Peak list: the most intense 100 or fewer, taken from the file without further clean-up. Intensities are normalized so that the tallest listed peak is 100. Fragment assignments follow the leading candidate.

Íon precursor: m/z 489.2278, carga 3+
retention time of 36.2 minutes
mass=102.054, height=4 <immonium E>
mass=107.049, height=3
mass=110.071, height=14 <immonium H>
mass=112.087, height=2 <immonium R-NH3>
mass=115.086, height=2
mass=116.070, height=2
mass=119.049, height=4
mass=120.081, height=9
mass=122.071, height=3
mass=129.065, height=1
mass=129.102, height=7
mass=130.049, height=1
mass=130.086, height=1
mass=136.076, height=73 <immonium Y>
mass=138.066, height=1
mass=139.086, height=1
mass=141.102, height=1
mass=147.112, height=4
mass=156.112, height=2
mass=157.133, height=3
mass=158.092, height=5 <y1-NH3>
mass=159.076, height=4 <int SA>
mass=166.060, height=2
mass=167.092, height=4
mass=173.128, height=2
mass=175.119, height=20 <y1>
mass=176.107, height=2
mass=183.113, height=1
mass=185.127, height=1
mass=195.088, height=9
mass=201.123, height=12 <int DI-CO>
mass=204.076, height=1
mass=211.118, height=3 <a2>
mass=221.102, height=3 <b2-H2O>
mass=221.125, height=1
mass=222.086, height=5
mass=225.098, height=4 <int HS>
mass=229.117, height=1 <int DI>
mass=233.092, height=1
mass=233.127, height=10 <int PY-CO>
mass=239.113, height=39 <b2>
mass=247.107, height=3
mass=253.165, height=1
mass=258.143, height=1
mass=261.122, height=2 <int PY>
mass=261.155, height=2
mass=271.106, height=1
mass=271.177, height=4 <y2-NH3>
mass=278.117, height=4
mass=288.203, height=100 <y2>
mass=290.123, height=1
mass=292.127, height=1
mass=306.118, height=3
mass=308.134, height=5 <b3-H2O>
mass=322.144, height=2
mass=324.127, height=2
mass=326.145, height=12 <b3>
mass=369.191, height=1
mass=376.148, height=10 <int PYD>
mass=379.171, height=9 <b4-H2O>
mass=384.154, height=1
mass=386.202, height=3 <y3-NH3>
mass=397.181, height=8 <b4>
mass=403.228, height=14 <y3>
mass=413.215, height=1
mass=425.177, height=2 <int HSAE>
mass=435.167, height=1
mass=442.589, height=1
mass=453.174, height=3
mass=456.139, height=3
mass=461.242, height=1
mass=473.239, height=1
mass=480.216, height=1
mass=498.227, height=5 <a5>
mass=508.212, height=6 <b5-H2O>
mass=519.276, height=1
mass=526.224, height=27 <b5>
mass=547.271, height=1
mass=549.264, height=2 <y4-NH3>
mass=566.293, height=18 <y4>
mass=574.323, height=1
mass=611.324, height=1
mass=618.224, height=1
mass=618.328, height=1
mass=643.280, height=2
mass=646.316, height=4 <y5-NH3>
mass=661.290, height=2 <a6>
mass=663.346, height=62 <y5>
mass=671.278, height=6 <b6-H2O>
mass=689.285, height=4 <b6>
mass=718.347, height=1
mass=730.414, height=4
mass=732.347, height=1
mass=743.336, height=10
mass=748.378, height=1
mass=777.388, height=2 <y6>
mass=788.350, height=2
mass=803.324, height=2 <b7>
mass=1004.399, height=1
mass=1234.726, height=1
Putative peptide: THSAEYNPYDIR
ID confidence: secure
Modified residues: none; Molecular formula: C64H92N18O22; Backbone bonds with an ion: 10 of 11; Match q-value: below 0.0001; Measured neutral mass: 1464.662 Da; Order not shown by the fragments: T1-H2

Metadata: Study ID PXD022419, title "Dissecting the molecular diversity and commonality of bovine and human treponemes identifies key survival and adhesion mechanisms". The sample: material: cell pellet. Cleaved with trypsin. What were the spectra measured on? Q Exactive.